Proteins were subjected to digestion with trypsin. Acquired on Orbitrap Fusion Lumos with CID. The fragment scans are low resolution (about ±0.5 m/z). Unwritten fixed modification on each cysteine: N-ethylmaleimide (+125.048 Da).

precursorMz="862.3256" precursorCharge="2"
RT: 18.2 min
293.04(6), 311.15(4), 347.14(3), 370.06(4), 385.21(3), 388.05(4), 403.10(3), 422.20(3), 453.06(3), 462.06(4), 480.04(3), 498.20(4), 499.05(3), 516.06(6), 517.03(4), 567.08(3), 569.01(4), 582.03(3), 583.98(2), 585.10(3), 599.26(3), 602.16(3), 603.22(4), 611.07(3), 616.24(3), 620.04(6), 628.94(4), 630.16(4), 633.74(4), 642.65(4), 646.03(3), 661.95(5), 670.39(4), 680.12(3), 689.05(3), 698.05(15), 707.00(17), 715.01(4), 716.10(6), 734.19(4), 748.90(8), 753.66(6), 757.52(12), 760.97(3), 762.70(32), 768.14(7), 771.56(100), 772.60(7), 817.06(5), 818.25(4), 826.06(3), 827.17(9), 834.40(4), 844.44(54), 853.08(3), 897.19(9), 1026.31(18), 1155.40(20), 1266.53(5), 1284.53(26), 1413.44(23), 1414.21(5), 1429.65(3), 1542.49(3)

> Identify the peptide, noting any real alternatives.
SDIHEGEEEEEEEY, 99%

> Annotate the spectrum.
| m/z | ion |
|---|---|
| 293.04 | y2-18 |
| 311.15 | y2 |
| 422.20 | y3-18 |
| 453.06 | b4 |
| 569.01 | y4 |
| 582.03 | b5 |
| 611.07 | a6 |
| 680.12 | y5-18 |
| 698.05 | y5 |
| 707.00 | b12^2 |
| 762.70 | b13-18^2 |
| 768.14 | b7 |
| 771.56 | b13^2 |
| 827.17 | y6 |
| 897.19 | b8 |
| 1026.31 | b9 |
| 1155.40 | b10 |
| 1284.53 | b11 |
| 1413.44 | b12 |
| 1542.49 | b13 |

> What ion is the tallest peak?
Identity of m/z 771.56: b13^2 - the first 13 residues (SDIHEGEEEEEEE), charge 2+.

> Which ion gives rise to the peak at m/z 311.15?
The peak at m/z 311.15 is the ion y2, which here means the last 2 residues (EY), charge 1+.

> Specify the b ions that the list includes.
b4, b5, b7, b8, b9, b10, b11, b12 and b13.